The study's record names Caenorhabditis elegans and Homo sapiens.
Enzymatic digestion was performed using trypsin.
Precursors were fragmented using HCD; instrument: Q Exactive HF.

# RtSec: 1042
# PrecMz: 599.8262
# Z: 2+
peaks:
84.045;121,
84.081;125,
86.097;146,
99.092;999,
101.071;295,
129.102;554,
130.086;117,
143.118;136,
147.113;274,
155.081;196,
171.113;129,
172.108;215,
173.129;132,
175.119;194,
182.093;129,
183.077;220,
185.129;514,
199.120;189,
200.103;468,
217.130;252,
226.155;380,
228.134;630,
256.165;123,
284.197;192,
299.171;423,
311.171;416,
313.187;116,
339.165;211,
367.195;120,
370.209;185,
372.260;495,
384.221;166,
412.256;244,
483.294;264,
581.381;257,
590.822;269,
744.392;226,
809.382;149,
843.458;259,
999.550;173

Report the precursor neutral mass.
That works out to 1197.638 Da: (m/z − 1.00728) × 2.

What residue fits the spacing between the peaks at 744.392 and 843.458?
gap=99.066; residue=valine (V); residue mass=99.068

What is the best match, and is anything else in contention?
QAGVVNEEPKK
Reliability: secure

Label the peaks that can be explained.
mz,ion
84.045,E-18 immonium
84.081,K-17 immonium
101.071,a1
129.102,y1-18
130.086,y1-17
147.113,y1
172.108,a2
182.093,b2-18
183.077,b2-17
200.103,b2
228.134,internal AGV
256.165,internal GVV
313.187,internal VVN
339.165,b4-17
370.209,internal GVVN
372.260,y3
483.294,y4-18
590.822,parent-18^2+
744.392,y6
809.382,b8-18
843.458,y7
999.550,y9

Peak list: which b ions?
b2.

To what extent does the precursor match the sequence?
The theoretical m/z is 599.8250, which gives an error of +2.1 ppm.

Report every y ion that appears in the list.
y1, y3, y6, y7 and y9.